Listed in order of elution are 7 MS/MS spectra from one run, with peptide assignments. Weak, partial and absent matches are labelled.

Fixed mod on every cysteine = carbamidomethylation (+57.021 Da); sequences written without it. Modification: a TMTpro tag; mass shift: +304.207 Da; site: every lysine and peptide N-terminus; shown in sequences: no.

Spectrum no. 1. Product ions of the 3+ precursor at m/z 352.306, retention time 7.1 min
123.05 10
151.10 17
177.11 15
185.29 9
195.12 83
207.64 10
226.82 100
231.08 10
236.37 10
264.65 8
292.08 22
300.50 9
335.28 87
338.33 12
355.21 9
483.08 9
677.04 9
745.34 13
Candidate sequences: no peptide assigned

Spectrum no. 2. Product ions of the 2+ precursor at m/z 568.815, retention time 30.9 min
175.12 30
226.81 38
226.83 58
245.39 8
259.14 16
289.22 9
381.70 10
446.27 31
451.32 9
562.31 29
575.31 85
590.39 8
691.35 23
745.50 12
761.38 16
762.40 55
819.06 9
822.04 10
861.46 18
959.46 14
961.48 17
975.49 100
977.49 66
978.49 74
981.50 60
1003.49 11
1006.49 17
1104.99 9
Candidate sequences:
1) AADEAVTR (prob. 0.95)
Peak assignments:
575.31 y5
762.40 b5
446.27 y4
175.12 y1
562.31 b3
691.35 b4
861.46 b6
259.14 y2-NH3
761.38 y7

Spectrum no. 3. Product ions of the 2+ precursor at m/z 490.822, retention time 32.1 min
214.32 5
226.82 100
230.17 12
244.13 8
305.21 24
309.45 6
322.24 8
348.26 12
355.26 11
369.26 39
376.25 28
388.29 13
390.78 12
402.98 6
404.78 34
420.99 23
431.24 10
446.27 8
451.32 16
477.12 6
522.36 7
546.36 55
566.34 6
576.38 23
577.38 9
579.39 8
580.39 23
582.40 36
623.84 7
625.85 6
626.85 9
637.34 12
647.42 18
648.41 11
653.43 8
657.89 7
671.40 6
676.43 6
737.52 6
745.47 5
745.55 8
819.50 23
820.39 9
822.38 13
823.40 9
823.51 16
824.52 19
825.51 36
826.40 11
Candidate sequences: no confident match

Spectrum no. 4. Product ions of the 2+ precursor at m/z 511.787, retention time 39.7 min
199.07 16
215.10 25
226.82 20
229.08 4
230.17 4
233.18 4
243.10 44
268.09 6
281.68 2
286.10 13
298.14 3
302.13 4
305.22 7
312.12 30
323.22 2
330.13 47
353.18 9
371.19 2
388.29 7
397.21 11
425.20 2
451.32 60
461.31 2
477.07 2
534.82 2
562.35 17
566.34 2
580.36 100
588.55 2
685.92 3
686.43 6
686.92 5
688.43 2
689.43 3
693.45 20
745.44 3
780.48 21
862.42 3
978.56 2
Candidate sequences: no peptide assigned

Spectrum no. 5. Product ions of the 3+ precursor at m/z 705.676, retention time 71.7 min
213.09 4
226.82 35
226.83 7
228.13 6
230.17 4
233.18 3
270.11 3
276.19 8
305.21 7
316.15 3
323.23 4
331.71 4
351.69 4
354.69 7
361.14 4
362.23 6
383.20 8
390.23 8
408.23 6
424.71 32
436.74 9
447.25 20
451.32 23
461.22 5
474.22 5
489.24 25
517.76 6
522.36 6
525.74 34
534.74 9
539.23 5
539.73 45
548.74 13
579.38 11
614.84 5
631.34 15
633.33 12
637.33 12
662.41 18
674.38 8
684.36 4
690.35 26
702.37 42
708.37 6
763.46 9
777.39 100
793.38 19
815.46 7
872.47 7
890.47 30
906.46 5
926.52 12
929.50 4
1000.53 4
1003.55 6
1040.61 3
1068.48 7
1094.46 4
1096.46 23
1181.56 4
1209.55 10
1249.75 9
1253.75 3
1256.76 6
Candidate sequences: no confident match

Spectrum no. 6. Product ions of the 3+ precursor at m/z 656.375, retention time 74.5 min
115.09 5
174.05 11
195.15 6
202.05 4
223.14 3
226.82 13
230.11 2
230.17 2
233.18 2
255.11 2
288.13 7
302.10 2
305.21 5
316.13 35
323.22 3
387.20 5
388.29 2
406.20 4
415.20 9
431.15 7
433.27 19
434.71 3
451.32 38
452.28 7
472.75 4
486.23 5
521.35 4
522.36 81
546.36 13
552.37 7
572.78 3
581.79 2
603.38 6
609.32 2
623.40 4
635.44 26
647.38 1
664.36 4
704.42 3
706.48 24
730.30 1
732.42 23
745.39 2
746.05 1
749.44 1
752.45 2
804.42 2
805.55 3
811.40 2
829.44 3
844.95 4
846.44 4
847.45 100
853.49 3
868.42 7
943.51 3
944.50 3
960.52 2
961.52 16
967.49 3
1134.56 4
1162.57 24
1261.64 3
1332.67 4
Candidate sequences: unknown

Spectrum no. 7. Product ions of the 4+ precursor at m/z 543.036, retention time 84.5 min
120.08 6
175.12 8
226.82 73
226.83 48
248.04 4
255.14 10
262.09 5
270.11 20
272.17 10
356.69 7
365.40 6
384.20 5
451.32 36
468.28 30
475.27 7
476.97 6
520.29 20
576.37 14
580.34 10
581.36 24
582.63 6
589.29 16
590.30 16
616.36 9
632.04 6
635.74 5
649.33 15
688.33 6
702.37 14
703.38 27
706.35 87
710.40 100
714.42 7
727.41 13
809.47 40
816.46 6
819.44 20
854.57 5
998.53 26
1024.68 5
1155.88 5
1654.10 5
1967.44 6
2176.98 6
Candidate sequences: unassigned
Several fragments fit a peptide of similar m/z: YIEVIGEFTPR, charge 3, m/z 543.30; its peaks: y1 175.12, y2 272.17, y4 520.29, b2 581.36, y5 649.33, y6 706.35, b3 710.40, b4 809.47, y7 819.44

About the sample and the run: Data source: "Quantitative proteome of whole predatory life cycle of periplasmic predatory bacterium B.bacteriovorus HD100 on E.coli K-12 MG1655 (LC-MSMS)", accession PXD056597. Species: Bdellovibrio bacteriovorus HD100. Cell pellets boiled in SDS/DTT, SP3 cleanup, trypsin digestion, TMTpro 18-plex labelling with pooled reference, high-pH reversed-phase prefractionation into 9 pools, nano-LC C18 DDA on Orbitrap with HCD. The sample: strain: HD100 and K-12 MG1655; material: cell pellet; genotype: wild type; medium: Ca/HEPES buffer. Digestion was done with trypsin. Data acquired on Orbitrap Fusion Lumos.